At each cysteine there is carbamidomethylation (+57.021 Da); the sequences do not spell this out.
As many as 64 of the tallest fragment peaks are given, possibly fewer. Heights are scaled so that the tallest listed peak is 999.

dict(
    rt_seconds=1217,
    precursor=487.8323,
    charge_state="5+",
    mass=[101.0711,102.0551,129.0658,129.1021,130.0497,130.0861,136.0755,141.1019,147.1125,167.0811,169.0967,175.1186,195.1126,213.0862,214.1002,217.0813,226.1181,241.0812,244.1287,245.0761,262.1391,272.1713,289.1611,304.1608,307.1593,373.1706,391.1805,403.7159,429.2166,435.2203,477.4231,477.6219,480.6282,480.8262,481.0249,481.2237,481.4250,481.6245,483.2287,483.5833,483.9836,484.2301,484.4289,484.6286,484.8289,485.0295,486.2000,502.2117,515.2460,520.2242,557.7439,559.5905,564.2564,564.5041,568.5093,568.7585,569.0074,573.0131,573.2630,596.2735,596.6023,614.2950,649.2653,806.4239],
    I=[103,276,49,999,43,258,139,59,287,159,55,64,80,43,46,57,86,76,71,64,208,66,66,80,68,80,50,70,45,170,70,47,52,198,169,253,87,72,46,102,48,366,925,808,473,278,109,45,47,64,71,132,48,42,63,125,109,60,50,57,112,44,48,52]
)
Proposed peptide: QMKDKQDEEQRLKEEEEDK
Certainty: 90%
Lower-ranked matches: -
Formula: C98H163N29O41S; Calculated mass: 2434.1282 Da; Organism: Homo sapiens; Observed mass: 2434.125 Da; Residues whose order the peaks leave open: Q1-Q6, D7-E9, Q10-E14
Ions assigned: 101.0711 a1; 102.0551 immonium E; 129.1021 y1-18; 130.0861 y1-17; 147.1125 y1; 244.1287 y2-18; 262.1391 y2; 307.1593 b5-18^2; 373.1706 y3-18; 391.1805 y3; 435.2203 y10^3; 484.2301 prec-18^5; 484.4289 prec-17^5; 484.6286 prec-17^5 isotope; 484.8289 prec-17^5 2nd isotope; 485.0295 prec-17^5 3rd isotope; 486.2000 b4-17; 502.2117 y4-18; 520.2242 y4; 557.7439 b9-18^2; 559.5905 y13^3; 614.2950 b5-17; 649.2653 y5

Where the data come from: Source species: Homo sapiens. Experimental condition: method: strong cation exchange fractionation; extract: strong cation exchange peptide fraction; fraction: SCX fraction 5. Digestion of the proteins employed trypsin. These are HCD spectra.